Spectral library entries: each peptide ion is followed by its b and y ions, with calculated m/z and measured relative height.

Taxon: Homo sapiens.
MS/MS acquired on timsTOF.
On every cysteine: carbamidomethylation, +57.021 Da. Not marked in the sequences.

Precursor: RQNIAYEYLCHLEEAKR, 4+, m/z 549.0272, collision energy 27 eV
399.210 31 b3
441.743 56 y7(2+)
503.294 27 y4
512.294 58 b4
521.759 61 y8(2+)
578.301 48 y9(2+)
583.331 93 b5
659.832 67 y10(2+)
724.354 85 y11(2+)
724.841 87 b11(2+)
745.420 39 y6
746.394 98 b6
805.885 54 y12(2+)
841.404 81 y13(2+)
875.437 37 b7
882.479 33 y7
910.425 100 b14(2+)
1038.500 30 b8
1318.657 23 y10

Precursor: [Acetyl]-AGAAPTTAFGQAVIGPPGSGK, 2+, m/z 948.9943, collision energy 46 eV
242.114 82 b3
291.166 50 y3
313.151 100 b4
410.203 74 b5
445.241 45 y5
542.293 39 y6
599.315 69 y7
683.336 60 b8
712.399 56 y8
811.467 50 y9
830.404 98 b9
882.504 24 y10
887.426 33 b10
1010.563 62 y11
1067.584 99 y12
1086.521 24 b12
1214.653 34 y13
1285.690 27 y14
1386.738 42 y15
1487.785 91 y16

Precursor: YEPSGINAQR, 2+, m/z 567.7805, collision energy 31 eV
293.113 44 b2
374.215 32 y3
477.198 31 b4
488.258 56 y4
534.219 37 b5
601.342 37 y5
647.304 27 b6
658.363 45 y6
745.395 56 y7
842.448 100 y8